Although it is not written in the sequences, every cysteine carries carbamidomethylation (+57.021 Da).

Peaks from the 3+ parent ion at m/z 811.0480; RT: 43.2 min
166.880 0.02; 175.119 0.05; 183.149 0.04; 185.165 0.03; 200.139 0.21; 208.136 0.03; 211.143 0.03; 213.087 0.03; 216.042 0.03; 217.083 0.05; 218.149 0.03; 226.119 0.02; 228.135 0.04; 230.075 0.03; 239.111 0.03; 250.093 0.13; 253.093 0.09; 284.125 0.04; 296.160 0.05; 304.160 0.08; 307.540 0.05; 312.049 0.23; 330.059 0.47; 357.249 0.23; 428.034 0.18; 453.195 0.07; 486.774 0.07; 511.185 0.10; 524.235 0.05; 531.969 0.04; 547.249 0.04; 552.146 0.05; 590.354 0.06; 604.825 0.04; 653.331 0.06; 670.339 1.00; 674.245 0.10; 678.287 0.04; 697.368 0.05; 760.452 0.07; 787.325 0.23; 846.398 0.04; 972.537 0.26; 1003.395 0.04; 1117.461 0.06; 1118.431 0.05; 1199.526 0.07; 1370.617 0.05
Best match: HDEEYLTDNINDPDAVSEVKK, highly likely, 90%
Chemical formula: C103H159N27O41
Theoretical neutral mass: 2430.1187 Da
Intensity explained: 28%
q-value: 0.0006
Neutral mass: 2430.122 Da
Residues the ladder does not order: H1-D2, T7-D8, I10-D12, P13-D14, A15-V16, S17-K21
Fragment assignments:
166.880 0.02 = ?; 175.119 0.05 = ?; 183.149 0.04 = ?; 185.165 0.03 = ?; 200.139 0.21 = ?; 208.136 0.03 = ?; 211.143 0.03 = ?; 213.087 0.03 = ?; 216.042 0.03 = ?; 217.083 0.05 = ?; 218.149 0.03 = ?; 226.119 0.02 = ?; 228.135 0.04 = ?; 230.075 0.03 = ?; 239.111 0.03 = ?; 250.093 0.13 = ?; 253.093 0.09 = b2; 284.125 0.04 = int(PDA); 296.160 0.05 = ?; 304.160 0.08 = ?; 307.540 0.05 = ?; 312.049 0.23 = ?; 330.059 0.47 = ?; 357.249 0.23 = y3-NH3; 428.034 0.18 = ?; 453.195 0.07 = ?; 486.774 0.07 = y9(2+); 511.185 0.10 = b4; 524.235 0.05 = ?; 531.969 0.04 = ?; 547.249 0.04 = ?; 552.146 0.05 = ?; 590.354 0.06 = y5; 604.825 0.04 = ?; 653.331 0.06 = ?; 670.339 1.00 = ?; 674.245 0.10 = b5; 678.287 0.04 = ?; 697.368 0.05 = ?; 760.452 0.07 = y7; 787.325 0.23 = b6; 846.398 0.04 = ?; 972.537 0.26 = y9; 1003.395 0.04 = b8; 1117.461 0.06 = b9; 1118.431 0.05 = ?; 1199.526 0.07 = ?; 1370.617 0.05 = ?

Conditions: Proteolysis: trypsin.